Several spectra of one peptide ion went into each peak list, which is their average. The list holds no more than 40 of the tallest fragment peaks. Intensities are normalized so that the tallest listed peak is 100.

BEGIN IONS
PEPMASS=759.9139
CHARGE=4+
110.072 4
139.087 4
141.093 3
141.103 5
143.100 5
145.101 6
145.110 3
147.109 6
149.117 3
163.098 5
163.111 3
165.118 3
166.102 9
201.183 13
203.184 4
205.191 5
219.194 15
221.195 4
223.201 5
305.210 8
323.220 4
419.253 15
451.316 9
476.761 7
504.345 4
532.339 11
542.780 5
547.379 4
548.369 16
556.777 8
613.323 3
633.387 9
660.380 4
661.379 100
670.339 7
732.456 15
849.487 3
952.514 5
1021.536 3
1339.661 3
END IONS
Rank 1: (+304.21)-RFGATDC(+57.02)INPNDYDK(+304.21)PIK(+304.21)
ID confidence: 90%
Calculated mass: 3035.6267 Da
Species: Escherichia coli
Stretches of unproven order: R1-T5, P10-D14, K15-I17
Fragment assignments: 305.210 [whole tag], 419.253 [b5++], 451.316 [y1], 476.761 [b6++], 547.379 [y4++], 556.777 [b7++], 613.323 [b8++], 670.339 [b9++], 849.487 [y9++], 952.514 [b6], 1339.661 [b9]

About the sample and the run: The sample was sourced from Escherichia coli. Which fragmentation method? HCD.